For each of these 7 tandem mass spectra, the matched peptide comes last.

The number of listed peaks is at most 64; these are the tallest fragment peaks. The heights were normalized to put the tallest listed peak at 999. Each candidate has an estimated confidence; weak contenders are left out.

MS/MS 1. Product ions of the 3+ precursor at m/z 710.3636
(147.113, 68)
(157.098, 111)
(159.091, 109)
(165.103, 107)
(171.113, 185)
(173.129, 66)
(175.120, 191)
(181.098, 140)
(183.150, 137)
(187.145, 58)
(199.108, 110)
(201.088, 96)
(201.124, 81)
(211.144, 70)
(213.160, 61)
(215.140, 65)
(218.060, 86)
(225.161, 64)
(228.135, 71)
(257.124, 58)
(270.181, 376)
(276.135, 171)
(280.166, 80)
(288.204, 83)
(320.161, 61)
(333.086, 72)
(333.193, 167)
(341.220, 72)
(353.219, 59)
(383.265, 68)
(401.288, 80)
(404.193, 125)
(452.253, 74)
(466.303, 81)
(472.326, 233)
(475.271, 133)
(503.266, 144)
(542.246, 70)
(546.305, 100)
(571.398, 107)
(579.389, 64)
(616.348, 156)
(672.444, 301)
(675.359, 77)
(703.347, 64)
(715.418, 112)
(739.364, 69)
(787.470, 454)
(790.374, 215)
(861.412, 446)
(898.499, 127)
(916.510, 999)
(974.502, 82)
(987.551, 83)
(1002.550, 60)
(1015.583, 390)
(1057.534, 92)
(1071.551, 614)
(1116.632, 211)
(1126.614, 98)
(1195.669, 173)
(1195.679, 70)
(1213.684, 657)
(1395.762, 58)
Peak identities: y1 147.113, y2 333.193, y4 475.271, y5 546.305, y7 790.374, y8 861.412, y9 974.502, y10 1071.551, b2 157.098, b3 270.181, b4 383.265, b10 1057.534, b5-H2O 466.303, b6-H2O 579.389, int. GC[+57.0215]D 333.086, immonium W 159.091
Assignment: GVLLTLGC[+57.0215]DQPLADEAAAWK at M+1
How sure: confident
Molecular formula: C94H150N24O30S; Theoretical neutral mass: 2127.0670 Da; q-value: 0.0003; Organism: Streptomyces rimosus

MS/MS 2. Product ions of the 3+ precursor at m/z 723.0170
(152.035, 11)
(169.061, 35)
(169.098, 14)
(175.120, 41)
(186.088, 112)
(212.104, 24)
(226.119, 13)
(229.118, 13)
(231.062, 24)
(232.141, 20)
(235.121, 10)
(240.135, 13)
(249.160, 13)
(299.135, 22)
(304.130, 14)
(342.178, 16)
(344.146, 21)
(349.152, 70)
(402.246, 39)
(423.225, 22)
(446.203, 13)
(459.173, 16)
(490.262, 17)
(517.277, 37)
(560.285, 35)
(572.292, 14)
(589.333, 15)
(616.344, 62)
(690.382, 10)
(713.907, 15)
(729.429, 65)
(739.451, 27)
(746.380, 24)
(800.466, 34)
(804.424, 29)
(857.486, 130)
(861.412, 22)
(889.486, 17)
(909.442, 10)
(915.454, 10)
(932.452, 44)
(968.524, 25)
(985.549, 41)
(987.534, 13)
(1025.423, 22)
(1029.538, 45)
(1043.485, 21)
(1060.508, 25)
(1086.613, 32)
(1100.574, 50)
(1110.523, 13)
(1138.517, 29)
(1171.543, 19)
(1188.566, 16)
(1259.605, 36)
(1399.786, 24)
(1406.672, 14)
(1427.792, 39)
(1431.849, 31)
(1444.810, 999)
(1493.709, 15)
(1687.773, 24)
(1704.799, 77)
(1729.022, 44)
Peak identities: y3 423.225, y4 560.285, y6 746.380, y7 861.412, y8 932.452, y9 1060.508, y10 1188.566, y11 1259.605, y12 1406.672, y13 1493.709, y15 1704.799, y16++ 909.442, b2 186.088, b3 349.152, y9-NH3 1043.485, y10-NH3 1171.543, y15-NH3 1687.773, b2-NH3 169.061, int. PNS 299.135, int. PNSF 446.203
Assignment: GQYLPNSFAQQADSVHFEK at M+1
How sure: confident
Molecular formula: C97H140N26O31; Theoretical neutral mass: 2165.0178 Da; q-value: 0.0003; Organism: Streptomyces rimosus

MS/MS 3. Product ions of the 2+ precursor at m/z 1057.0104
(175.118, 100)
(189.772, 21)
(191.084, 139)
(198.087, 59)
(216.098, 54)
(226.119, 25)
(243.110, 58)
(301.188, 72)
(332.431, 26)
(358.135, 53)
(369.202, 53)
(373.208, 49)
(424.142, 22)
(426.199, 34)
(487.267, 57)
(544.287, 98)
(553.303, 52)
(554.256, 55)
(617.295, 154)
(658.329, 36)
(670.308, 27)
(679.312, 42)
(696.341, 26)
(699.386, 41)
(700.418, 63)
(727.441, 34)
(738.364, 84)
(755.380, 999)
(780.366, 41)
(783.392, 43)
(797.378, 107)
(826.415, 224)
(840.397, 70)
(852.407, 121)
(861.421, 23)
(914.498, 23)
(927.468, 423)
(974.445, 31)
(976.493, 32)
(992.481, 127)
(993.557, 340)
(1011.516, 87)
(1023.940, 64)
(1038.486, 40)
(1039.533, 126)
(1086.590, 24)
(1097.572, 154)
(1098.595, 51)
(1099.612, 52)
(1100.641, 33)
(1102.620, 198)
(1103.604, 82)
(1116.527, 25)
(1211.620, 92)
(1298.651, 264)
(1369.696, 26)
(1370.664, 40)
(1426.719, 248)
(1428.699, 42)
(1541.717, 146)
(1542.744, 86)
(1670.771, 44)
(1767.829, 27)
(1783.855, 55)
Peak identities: y1 175.118, y4 487.267, y5 544.287, y6 658.329, y7 755.380, y8 826.415, y9 927.468, y11 1097.572, y12 1211.620, y13 1298.651, y14 1369.696, y15 1426.719, y16 1541.717, y18 1783.855, b3 216.098, y7-NH3 738.364, b3-H2O 198.087, b5-NH3 426.199, b6-NH3 554.256, int. NQ 243.110, int. NQD 358.135
Assignment: GSAINQDGASNGITAPNGPSQR at M+1
How sure: confident
Molecular formula: C84H138N30O34; Theoretical neutral mass: 2110.9992 Da; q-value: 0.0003; Organism: Streptomyces rimosus

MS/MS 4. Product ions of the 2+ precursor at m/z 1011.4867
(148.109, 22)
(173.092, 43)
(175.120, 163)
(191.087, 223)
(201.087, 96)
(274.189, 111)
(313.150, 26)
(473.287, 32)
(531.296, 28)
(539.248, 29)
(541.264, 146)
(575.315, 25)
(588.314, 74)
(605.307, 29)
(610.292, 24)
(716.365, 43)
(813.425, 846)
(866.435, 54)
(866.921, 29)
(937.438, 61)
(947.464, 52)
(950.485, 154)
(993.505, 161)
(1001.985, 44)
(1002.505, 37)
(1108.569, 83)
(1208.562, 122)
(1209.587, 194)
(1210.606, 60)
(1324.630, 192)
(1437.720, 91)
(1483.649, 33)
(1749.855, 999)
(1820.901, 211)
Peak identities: y1 175.120, y2 274.189, y5 531.296, y6 588.314, y8 716.365, y9 813.425, y10 950.485, y12 1108.569, y13 1209.587, y13++ 605.307, y14 1324.630, y15 1437.720, y19 1749.855, y20 1820.901, b2 201.087, b13 1208.562, y19-H2O++ 866.435, y19-NH3++ 866.921, a2 173.092, p-H2O++ 1001.985, int. APGS 313.150, int. PGSALD 541.264
Assignment: AEAPGSALDTGTHPGAGGAEVR at M+1
How sure: confident
Molecular formula: C83H133N27O32; Theoretical neutral mass: 2019.9610 Da; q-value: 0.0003; Organism: Streptomyces rimosus

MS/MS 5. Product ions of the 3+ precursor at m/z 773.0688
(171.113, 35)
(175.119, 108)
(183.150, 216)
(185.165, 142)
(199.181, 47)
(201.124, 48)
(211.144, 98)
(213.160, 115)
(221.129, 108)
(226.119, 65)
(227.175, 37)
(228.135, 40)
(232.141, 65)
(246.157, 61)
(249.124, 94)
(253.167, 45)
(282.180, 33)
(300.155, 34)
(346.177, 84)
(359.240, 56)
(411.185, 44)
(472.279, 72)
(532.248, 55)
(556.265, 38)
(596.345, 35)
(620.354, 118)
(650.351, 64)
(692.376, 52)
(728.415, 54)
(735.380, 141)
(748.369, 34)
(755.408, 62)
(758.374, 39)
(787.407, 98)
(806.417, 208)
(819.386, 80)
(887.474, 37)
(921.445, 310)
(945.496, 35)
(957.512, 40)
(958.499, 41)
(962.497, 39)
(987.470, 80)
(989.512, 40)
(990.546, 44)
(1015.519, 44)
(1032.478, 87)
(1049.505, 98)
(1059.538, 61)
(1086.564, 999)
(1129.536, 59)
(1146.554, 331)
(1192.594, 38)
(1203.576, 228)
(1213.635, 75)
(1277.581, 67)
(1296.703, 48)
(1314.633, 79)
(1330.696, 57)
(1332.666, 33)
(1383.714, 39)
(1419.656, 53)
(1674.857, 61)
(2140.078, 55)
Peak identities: y1 175.119, y2 246.157, y3 359.240, y5 620.354, y6 735.380, y7 806.417, y8 921.445, y9 1049.505, y10 1146.554, y11 1203.576, y13 1419.656, b2 213.160, y9-NH3 1032.478, y10-NH3 1129.536, y19-NH3++ 987.470, b6-H2O 596.345, a2 185.165
Assignment: IVLNSSIAVSEGPQDADNFLAR at M+1
How sure: confident
Molecular formula: C100H162N28O35; Theoretical neutral mass: 2315.1757 Da; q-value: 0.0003; Organism: Streptomyces rimosus

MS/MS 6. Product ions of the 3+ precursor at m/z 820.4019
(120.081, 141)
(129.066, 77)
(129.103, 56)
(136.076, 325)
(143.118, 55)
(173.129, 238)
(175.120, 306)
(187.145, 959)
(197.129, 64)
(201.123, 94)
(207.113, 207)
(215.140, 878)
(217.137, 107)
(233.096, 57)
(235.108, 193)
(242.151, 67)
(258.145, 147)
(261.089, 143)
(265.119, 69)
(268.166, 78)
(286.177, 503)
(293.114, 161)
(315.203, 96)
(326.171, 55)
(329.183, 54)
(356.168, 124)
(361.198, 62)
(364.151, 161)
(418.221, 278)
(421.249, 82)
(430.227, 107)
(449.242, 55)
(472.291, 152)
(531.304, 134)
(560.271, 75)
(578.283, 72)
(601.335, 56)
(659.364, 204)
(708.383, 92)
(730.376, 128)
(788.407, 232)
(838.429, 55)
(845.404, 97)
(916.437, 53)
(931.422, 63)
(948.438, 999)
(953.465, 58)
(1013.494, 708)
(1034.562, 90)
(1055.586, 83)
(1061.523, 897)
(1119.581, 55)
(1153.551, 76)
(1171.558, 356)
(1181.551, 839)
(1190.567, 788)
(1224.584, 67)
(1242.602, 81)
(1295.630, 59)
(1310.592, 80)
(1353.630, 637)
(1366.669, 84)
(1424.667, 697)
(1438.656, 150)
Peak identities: y1 175.120, y4 472.291, y5 601.335, y6 730.376, y7 845.404, y8 916.437, y9 1013.494, y11 1171.558, y12 1242.602, y11-H2O 1153.551, y12-H2O 1224.584, y13-H2O 1295.630, y14-H2O 1366.669, b3-CH4SO 326.171
Assignment: EM[+15.9949]LATLTGAAVAAAGTPADEEPISR at M+1
How sure: probable
Molecular formula: C103H172N28O39S; Theoretical neutral mass: 2457.2057 Da; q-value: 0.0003; Organism: Streptomyces rimosus

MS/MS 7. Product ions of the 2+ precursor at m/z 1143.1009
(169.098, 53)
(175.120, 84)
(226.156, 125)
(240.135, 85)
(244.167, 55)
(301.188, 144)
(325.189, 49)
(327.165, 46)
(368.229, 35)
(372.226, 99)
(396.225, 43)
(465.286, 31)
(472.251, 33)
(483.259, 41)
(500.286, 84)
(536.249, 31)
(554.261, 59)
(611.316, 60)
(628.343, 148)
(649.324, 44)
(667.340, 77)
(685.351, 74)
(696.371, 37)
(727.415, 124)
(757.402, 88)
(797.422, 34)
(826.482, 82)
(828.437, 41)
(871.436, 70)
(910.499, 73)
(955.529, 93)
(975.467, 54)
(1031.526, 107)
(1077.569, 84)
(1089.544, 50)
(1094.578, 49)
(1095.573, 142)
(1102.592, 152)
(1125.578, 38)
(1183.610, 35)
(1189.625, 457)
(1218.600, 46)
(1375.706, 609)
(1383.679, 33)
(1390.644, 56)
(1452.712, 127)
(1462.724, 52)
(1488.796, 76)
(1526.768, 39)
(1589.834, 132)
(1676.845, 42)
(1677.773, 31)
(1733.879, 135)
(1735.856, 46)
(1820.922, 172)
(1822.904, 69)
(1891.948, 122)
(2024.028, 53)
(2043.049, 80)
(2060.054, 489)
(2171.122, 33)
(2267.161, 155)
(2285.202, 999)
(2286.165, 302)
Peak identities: y2 244.167, y3 301.188, y4 372.226, y5 500.286, y6 628.343, y7 727.415, y8 826.482, y9 955.529, y10 1102.592, y11 1189.625, y12 1375.706, y13 1488.796, y14 1589.834, y16 1733.879, y17 1820.922, y18 1891.948, y20 2060.054, y21++ 1094.578, b2 226.156, b5 465.286, b8 696.371, b9 797.422, b10 910.499, b12 1183.610, y5-NH3 483.259, y6-NH3 611.316, y21-NH3 2171.122, b20-H2O 2024.028, p 2285.202, int. PA 169.098, int. PAA 240.135, int. PAAS 327.165, int. KPAA 368.229
Assignment: PKPAASGSTLWSFEVVQQAGPK
How sure: confident
Molecular formula: C104H161N27O31; Theoretical neutral mass: 2284.1852 Da; Mass error: +0.9 ppm; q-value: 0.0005; Organism: Streptomyces rimosus

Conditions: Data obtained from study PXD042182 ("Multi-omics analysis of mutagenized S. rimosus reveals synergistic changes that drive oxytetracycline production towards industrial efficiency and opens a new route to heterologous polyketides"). The sample is from Streptomyces rimosus subsp. rimosus. Proteolysis was carried out with trypsin. The measurements were made on Q Exactive HF. Fragment m/z values are singly charged equivalents where a charge could be assigned, and as recorded otherwise.